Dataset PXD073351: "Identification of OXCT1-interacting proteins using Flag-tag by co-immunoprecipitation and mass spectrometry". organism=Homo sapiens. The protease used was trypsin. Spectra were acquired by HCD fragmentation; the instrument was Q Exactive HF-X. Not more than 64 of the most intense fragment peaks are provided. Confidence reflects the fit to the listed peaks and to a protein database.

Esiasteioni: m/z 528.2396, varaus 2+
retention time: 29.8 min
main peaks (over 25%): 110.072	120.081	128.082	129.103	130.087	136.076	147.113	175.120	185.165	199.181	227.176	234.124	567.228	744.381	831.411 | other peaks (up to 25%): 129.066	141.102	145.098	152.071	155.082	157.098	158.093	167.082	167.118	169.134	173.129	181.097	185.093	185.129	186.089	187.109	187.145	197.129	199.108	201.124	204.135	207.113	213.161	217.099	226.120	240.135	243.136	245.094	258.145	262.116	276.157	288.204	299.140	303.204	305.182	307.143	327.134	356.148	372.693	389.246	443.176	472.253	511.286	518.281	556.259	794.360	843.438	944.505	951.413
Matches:
* NFNLP[+15.9949]M[+15.9949]C[+57.0215]K [90%]
Modified residues: oxidation on P5, oxidation on M6 and carbamidomethylation on C7; Elemental formula: C44H70N12O14S2; Calculated monoisotopic mass: 1054.4576 Da; Error: +6.7 ppm; Explained intensity: 24%; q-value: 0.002; Protein: Succinyl-CoA:3-ketoacid coenzyme A transferase 1, mitochondrial (OXCT1, P55809); Position in protein: 229-236; Protein's organism: Homo sapiens
Fragment matches: 120.08 -> immonium F, 129.10 -> y(1)-H2O, 130.09 -> y(1)-NH3, 147.11 -> y(1), 234.12 -> a(2), 245.09 -> b(2)-NH3, 262.12 -> b(2), 307.14 -> y(2), 567.23 -> y(4), 794.36 -> y(6)